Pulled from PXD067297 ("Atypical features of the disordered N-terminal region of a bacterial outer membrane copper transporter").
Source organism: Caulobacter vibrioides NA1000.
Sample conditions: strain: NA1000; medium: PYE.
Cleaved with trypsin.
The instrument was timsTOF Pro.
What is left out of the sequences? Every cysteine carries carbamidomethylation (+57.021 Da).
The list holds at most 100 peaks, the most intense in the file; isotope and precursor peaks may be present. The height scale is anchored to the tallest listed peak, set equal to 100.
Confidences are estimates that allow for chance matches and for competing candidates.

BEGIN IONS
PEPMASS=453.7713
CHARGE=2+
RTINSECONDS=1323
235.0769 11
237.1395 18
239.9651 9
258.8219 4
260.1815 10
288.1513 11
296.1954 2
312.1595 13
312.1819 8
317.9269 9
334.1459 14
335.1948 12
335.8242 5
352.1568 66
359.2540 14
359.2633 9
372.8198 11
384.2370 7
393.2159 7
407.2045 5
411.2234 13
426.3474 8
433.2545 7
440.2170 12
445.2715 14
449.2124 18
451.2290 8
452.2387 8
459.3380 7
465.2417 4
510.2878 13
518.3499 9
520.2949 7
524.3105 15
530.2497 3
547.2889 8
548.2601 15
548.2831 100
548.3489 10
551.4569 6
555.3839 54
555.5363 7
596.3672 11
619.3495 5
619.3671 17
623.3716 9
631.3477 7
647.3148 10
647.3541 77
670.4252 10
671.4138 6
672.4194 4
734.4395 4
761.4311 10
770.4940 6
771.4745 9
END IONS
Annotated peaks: 296.1954 -> int. PVV, 334.1459 -> b3-H2O, 352.1568 -> b3, 359.2633 -> y3, 411.2234 -> int. VDPV, 449.2124 -> b4, 548.2831 -> b5, 555.3839 -> y5, 619.3495 -> a6, 647.3541 -> b6, 670.4252 -> y6
ID: HVDPVVLK
Estimated confidence: 0.98
Competing matches: n/a
PTMs: none; Calculated mass: 905.5335 Da; Backbone bonds with an ion: 5 of 7; Taxon: Caulobacter vibrioides; Measured neutral mass: 905.528 Da; Order not fixed by the main ion series: H1-V2, L7-K8